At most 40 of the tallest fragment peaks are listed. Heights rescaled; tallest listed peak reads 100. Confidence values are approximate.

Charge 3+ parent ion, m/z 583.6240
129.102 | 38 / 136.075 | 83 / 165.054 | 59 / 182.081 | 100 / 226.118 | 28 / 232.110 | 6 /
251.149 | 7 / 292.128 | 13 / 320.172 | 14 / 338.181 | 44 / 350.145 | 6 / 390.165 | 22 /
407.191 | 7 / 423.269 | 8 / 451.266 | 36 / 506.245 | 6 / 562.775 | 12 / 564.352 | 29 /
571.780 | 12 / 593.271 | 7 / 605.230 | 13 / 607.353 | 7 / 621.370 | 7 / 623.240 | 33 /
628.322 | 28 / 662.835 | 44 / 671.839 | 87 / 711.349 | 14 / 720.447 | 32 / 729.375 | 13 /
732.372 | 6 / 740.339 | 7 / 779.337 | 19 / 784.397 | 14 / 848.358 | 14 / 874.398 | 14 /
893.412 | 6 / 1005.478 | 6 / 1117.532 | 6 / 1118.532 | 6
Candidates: {"ISHLLGVPHDGESPQY": "very strong"}
PTMs: none
Calculated mass: 1747.8529 Da
Precursor error: -1.6 ppm
Intensity explained: 73%
Bonds covered: 8 of 15
Residues whose order the peaks leave open: I1-H3, P8-E12, P14-Q15
Fragment annotation: 136.075 = Y immonium | 182.081 = y1 | 226.118 = int. PQ | 251.149 = int. HL | 292.128 = y2-H2O | 320.172 = b3-H2O | 338.181 = b3 | 350.145 = int. PHD | 390.165 = y3-NH3 | 407.191 = y3 | 423.269 = a4 | 451.266 = b4 | 564.352 = b5 | 593.271 = y11++ | 621.370 = b6 | 623.240 = int. PHDGES | 628.322 = b12++ | 662.835 = b13-H2O++ | 671.839 = b13++ | 711.349 = b14-H2O++ | 720.447 = b7 | 784.397 = b15++

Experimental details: The sample: organism: Tityus metuendus; material: crude soluble venom; extract: multi-enzymatic limited digestion (trypsin, Glu-C, chymotrypsin); method: nanoLC-MS/MS, Q Exactive Plus, positive mode, DDA Top12. Acquired with HCD fragmentation.